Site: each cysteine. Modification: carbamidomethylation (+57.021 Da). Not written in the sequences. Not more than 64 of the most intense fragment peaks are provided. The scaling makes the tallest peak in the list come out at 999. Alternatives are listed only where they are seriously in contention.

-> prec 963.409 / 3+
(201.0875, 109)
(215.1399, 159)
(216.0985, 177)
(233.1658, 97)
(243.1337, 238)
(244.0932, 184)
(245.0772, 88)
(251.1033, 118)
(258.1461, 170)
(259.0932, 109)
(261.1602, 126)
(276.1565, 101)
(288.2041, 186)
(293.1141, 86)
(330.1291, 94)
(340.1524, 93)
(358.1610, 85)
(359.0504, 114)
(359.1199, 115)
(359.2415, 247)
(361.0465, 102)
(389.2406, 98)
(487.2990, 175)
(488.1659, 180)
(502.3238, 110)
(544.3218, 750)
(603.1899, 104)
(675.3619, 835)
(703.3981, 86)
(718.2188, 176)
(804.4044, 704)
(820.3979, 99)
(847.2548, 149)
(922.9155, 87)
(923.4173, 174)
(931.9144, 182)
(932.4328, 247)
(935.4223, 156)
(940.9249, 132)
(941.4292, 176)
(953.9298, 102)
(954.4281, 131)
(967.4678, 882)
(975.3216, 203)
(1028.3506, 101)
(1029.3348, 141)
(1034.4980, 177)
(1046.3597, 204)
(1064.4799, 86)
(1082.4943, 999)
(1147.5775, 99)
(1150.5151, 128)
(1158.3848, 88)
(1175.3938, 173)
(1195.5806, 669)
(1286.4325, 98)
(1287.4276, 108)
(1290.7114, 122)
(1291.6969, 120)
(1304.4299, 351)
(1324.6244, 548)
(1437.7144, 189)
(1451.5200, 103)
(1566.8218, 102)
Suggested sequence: NEDEDDEQAEEFLELDYEMGQAIR [0.99]
Modified residues: none
Explained intensity: 77%
Cleavages seen: 21 of 23
Peak identities:
(201.0875, 109) [internal-AE]
(215.1399, 159) [internal-LE-CO]
(216.0985, 177) [a(2)]
(233.1658, 97) [internal-FL-CO]
(243.1337, 238) [internal-LE]
(244.0932, 184) [b(2)]
(245.0772, 88) [internal-ED]
(251.1033, 118) [?]
(258.1461, 170) [?]
(259.0932, 109) [internal-EE]
(261.1602, 126) [internal-FL]
(276.1565, 101) [?]
(288.2041, 186) [y(2)]
(293.1141, 86) [internal-YE]
(330.1291, 94) [internal-AEE]
(340.1524, 93) [internal-ELD-H2O]
(358.1610, 85) [internal-ELD]
(359.0504, 114) [?]
(359.1199, 115) [b(3)]
(359.2415, 247) [y(3)]
(361.0465, 102) [?]
(389.2406, 98) [?]
(487.2990, 175) [y(4)]
(488.1659, 180) [b(4)]
(502.3238, 110) [?]
(544.3218, 750) [y(5)]
(603.1899, 104) [b(5)]
(675.3619, 835) [y(6)]
(703.3981, 86) [?]
(718.2188, 176) [b(6)]
(804.4044, 704) [y(7)]
(820.3979, 99) [?]
(847.2548, 149) [b(7)]
(922.9155, 87) [?]
(923.4173, 174) [?]
(931.9144, 182) [?]
(932.4328, 247) [?]
(935.4223, 156) [?]
(940.9249, 132) [?]
(941.4292, 176) [?]
(953.9298, 102) [?]
(954.4281, 131) [?]
(967.4678, 882) [y(8)]
(975.3216, 203) [b(8)]
(1028.3506, 101) [b(9)-H2O]
(1029.3348, 141) [b(9)-NH3]
(1034.4980, 177) [?]
(1046.3597, 204) [b(9)]
(1064.4799, 86) [y(9)-H2O]
(1082.4943, 999) [y(9)]
(1147.5775, 99) [?]
(1150.5151, 128) [?]
(1158.3848, 88) [b(10)-NH3]
(1175.3938, 173) [b(10)]
(1195.5806, 669) [y(10)]
(1286.4325, 98) [b(11)-H2O]
(1287.4276, 108) [b(11)-NH3]
(1290.7114, 122) [?]
(1291.6969, 120) [?]
(1304.4299, 351) [b(11)]
(1324.6244, 548) [y(11)]
(1437.7144, 189) [y(12)]
(1451.5200, 103) [b(12)]
(1566.8218, 102) [?]

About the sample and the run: Peptides were generated by digestion with trypsin. Fragmentation: HCD.